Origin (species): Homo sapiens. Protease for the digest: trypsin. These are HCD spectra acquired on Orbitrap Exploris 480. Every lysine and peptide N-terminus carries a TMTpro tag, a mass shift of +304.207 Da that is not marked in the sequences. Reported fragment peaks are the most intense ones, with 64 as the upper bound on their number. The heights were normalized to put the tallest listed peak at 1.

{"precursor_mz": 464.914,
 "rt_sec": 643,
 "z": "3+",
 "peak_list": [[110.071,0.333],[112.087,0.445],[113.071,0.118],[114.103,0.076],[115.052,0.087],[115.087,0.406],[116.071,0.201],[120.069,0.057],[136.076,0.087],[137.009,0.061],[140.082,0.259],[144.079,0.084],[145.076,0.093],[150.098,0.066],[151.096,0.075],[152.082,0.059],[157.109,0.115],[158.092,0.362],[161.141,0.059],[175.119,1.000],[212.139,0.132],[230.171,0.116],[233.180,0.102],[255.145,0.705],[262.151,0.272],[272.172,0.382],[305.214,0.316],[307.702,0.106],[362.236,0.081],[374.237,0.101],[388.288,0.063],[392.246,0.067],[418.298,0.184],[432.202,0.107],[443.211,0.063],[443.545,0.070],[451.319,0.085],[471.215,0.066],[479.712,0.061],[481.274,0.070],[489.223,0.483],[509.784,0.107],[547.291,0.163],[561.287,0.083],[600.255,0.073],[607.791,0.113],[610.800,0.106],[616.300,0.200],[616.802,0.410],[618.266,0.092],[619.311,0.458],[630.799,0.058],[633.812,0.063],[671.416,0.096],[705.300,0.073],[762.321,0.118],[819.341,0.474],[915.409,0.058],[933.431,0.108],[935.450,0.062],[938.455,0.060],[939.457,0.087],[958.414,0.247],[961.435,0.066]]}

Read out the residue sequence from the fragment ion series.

Neutral precursor mass: 1391.720 Da, from m/z 464.914 at charge 3+.

y ladder, read from the C-terminal end, beginning with water plus a proton (19.018):
y1 175.119: +156.101 = R
y2 272.172: +97.053 = P
y4 432.202: +160.030 = a gap consistent with C + G
y5 489.223: +57.021 = G
y6 618.266: +129.043 = E
y7 705.300: +87.034 = S
y8 762.321: +57.021 = G
y9 819.341: +57.020 = G
Interval from the last y ion to the full peptide (MH+): 573.39 = a gap consistent with L/I + R, after taking off the terminal +304.21

From these steps alone: [573.39 Da]GGSEG[160.030 Da]PR.

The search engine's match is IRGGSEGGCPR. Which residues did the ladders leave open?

573.39: (tmtpro)-IR, 573.392 by calculation
160.030: GC, 160.031 by calculation
The whole peptide comes to 1391.726 Da, against 1391.720 measured.

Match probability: 0.99
Annotation: 112.087: imm. R-17, 157.109: y1-18, 158.092: y1-17, 175.119: y1, 255.145: y2-17, 272.172: y2, 305.214: tag ion, 307.702: b3-17(2+), 418.298: b1, 432.202: y4, 479.712: y10-17(2+), 481.274: b7(2+), 489.223: y5, 509.784: b8(2+), 561.287: b9(2+), 600.255: y6-18, 618.266: y6, 671.416: b4-17, 705.300: y7, 762.321: y8, 819.341: y9, 958.414: y10-17